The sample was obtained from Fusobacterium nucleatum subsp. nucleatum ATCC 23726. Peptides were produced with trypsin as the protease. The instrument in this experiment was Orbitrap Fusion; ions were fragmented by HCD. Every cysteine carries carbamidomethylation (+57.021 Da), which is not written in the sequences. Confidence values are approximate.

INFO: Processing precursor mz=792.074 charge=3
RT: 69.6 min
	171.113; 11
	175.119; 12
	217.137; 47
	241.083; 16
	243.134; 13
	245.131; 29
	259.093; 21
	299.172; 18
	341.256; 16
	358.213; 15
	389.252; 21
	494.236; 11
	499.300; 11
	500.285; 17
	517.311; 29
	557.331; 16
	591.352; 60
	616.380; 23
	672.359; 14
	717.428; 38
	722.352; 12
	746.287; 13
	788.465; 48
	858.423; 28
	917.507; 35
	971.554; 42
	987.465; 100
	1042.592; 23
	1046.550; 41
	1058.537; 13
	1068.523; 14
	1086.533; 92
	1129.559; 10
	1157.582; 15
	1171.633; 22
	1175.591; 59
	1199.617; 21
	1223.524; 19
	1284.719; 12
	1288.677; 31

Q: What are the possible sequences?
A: KLVTDN(deam)GEEVIEEEATVQNKK
Confidence: 98%

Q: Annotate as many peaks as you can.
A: {"241.08": "internal-EE-H2O", "243.13": "internal-IE", "259.09": "internal-EE", "341.26": "b(3)+", "389.25": "y(3)+", "494.24": "b(9)++", "499.30": "y(4)-H2O+", "500.29": "y(4)-NH3+", "517.31": "y(4)+", "557.33": "b(5)+", "616.38": "y(5)+", "672.36": "b(6)+", "717.43": "y(6)+", "788.47": "y(7)+", "858.42": "b(8)+", "917.51": "y(8)+", "987.47": "b(9)+", "1046.55": "y(9)+", "1058.54": "a(10)+", "1068.52": "b(10)-H2O+", "1086.53": "b(10)+", "1157.58": "y(10)-H2O+", "1175.59": "y(10)+", "1199.62": "b(11)+", "1288.68": "y(11)+"}

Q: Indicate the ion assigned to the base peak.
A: What appears at m/z 987.465 is b(9)+, namely the first 9 residues (KLVTDNGEE), charge 1+.

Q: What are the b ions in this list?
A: b3, b5, b6, b8, b9, b10 and b11.